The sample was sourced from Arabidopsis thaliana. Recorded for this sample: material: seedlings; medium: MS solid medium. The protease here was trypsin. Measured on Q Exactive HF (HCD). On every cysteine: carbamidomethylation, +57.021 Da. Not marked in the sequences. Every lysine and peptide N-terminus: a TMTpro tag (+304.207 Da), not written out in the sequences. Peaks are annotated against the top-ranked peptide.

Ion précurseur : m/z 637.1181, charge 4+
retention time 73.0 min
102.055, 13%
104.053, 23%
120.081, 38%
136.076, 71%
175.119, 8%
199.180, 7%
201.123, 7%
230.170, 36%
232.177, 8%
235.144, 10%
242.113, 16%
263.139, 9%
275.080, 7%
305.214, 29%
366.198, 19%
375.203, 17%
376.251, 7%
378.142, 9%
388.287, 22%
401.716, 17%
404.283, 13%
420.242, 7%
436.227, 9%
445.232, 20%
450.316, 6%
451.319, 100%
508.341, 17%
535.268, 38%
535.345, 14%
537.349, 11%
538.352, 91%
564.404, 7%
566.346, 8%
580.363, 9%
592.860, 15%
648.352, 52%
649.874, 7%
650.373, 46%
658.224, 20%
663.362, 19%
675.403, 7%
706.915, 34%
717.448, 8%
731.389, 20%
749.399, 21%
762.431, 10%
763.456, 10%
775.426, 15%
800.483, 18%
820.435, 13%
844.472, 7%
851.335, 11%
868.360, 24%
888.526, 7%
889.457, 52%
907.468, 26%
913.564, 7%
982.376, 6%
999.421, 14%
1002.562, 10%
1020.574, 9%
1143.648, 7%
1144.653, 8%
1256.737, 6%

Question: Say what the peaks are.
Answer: 102.055 is E immonium | 305.214 is whole tag | 420.242 is b1 | 451.319 is y1 | 535.268 is b2 | 535.345 is y4++ | 580.363 is y2 | 592.860 is y5++ | 648.352 is b3 | 650.373 is y6++ | 663.362 is internal N(deam)DK | 706.915 is y7++ | 731.389 is b4-H2O | 749.399 is b4 | 763.456 is y8++ | 820.435 is b5 | 889.457 is b6-H2O | 907.468 is b6

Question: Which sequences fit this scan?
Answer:
  DDLTASLILN(deam)DKGEK [99%]